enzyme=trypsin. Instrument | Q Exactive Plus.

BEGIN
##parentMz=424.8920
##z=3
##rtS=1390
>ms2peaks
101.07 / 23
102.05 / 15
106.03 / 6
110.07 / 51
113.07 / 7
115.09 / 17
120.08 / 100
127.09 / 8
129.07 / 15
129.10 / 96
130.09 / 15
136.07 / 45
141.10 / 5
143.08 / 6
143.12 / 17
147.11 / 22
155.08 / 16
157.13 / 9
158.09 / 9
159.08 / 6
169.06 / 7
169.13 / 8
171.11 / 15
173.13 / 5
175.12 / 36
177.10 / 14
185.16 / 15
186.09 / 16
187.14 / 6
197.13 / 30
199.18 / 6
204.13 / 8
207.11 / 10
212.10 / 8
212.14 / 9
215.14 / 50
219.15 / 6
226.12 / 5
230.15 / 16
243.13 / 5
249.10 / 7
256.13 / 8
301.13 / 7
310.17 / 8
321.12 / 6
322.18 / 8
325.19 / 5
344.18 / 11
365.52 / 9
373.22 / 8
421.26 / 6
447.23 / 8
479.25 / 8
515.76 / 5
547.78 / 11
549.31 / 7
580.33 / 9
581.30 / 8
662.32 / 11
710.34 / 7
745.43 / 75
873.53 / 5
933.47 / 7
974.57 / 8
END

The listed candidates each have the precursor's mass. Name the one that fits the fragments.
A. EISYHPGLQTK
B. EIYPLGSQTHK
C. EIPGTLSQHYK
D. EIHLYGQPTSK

The peptide is EIPGTLSQHYK (C). Matched fragment ions of the b and y series: 3 for A, 3 for B, 7 for C and 4 for D.

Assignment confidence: 99%
Annotation: 101.07 -> imm Q, 102.05 -> a1, 110.07 -> imm H, 129.10 -> y1-H2O, 130.09 -> y1-NH3, 136.07 -> imm Y, 147.11 -> y1, 215.14 -> a2, 243.13 -> b2, 256.13 -> int(PGT), 310.17 -> y2, 344.18 -> y9^3, 447.23 -> y3, 515.76 -> y9^2, 662.32 -> y5, 933.47 -> y8
Likely interfering peptide: IGQTKPVQVFR, 3+, precursor 424.92. Ions: 171.11 -> b2, 175.12 -> y1, 322.18 -> y2, 549.31 -> y4, 745.43 -> y6, 873.53 -> y7, 974.57 -> y8